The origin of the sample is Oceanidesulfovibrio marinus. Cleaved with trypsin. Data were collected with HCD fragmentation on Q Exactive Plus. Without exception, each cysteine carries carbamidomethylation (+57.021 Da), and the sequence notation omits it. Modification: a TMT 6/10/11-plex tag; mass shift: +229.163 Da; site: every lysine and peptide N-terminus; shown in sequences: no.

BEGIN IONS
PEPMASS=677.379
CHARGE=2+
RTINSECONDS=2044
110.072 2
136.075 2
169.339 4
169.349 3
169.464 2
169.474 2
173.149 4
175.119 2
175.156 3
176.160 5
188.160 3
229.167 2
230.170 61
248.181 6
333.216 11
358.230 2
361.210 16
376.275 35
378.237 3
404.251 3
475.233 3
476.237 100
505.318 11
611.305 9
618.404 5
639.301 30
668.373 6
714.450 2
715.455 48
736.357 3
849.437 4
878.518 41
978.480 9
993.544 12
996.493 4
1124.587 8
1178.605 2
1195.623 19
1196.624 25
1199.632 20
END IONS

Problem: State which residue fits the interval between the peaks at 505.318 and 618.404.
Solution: Observed difference: 113.086. Matching residue: leucine or isoleucine (L/I). Residue mass: 113.084.

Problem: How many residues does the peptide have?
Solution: Peptide length = 7 residues.

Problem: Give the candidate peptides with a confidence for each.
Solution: MDYPLEK - very strong, 99%

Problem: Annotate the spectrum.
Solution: 376.275 y_1; 505.318 y_2; 618.404 y_3; 715.455 y_4; 358.230 y_4^2; 878.518 y_5; 993.544 y_6; 361.210 b_1; 476.237 b_2; 639.301 b_3; 736.357 b_4; 849.437 b_5; 978.480 b_6; 333.216 a_1; 611.305 a_3; 668.373 precursor-H2O^2; 136.075 imm(Y); 230.170 intact tag

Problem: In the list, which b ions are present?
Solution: b1, b2, b3, b4, b5 and b6.